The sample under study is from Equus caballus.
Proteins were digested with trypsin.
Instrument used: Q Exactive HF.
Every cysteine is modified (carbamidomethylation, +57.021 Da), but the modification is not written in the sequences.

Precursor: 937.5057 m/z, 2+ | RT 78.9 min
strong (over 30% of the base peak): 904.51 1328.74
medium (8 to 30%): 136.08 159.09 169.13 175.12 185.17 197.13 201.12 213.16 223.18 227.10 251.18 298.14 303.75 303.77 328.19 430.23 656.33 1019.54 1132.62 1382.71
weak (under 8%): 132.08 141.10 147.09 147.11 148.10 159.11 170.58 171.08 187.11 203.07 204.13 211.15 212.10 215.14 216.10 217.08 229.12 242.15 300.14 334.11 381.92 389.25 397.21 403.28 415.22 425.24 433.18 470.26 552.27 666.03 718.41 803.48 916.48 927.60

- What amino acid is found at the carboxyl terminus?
  Arginine, written R.

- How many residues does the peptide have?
  It contains 17 residues.

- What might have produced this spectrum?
  VLDSMPVLDSVLSETLR
Probability: 99%
Other contenders: nothing close

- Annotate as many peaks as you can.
  159.11 → int. SV-CO
169.13 → int. PV-CO
175.12 → y1
185.17 → a2
187.11 → int. SV
197.13 → int. PV
201.12 → int. LS
203.07 → int. DS
213.16 → b2
215.14 → int. TL
217.08 → int. SE
229.12 → int. LD
328.19 → b3
334.11 → int. DSM
389.25 → y3
397.21 → b4-H2O
415.22 → b4
425.24 → int. PVLD
718.41 → y6
904.51 → y8
1019.54 → y9
1132.62 → y10
1328.74 → y12

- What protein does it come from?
  Prostacyclin synthase (PTGIS, F6YMG4), residues 333 to 349.